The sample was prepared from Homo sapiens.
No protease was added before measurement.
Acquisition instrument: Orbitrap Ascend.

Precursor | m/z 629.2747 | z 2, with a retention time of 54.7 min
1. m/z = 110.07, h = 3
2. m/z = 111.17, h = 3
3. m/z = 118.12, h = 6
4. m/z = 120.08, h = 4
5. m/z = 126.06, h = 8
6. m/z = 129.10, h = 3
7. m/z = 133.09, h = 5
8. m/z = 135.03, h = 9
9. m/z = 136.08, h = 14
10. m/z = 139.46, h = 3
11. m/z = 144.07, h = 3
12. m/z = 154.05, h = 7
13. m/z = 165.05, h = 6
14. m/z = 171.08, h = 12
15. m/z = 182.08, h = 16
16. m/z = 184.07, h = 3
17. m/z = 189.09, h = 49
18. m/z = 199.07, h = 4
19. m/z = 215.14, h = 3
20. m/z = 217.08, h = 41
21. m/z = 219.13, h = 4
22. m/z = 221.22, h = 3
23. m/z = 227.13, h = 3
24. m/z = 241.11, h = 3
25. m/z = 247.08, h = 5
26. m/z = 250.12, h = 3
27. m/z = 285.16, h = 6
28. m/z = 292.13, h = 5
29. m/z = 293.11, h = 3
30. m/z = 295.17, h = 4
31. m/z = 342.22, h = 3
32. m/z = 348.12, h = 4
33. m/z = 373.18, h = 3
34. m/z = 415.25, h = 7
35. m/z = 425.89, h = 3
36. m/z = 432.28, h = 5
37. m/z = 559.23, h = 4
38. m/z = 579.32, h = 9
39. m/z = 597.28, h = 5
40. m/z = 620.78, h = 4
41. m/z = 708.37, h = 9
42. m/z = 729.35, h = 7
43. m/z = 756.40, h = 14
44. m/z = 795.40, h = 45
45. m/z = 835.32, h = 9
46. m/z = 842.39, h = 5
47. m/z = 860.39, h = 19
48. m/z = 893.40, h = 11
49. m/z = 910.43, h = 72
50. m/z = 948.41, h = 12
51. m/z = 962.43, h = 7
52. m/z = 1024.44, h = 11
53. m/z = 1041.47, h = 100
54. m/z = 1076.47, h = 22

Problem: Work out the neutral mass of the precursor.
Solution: (m/z − 1.00728) × 2 = 1256.535 Da.

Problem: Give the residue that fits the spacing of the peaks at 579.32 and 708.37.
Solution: With a residue mass of 129.04, glutamate (E) matches the gap of 129.05.

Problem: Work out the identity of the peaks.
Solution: 136.08 imm. Y, 182.08 y1, 189.09 a2, 199.07 b2-H2O, 217.08 b2, 247.08 internal MD, 292.13 y2-H2O, 293.11 y2-NH3, 348.12 b3, 373.18 internal SER, 579.32 y4, 708.37 y5, 795.40 y6, 835.32 b7, 893.40 y7-NH3, 910.43 y7, 948.41 b8, 1024.44 y8-NH3, 1041.47 y8, 1076.47 b9

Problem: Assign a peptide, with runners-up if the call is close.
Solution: SEMDSERLQY (very high)

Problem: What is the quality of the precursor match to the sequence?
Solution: Theory gives m/z 629.2744; the error is then +0.4 ppm.

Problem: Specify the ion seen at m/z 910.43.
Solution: m/z 910.43 corresponds to y7, i.e. the last 7 residues (DSERLQY), charge 1+.

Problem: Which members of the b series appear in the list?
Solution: b2, b3, b7, b8 and b9.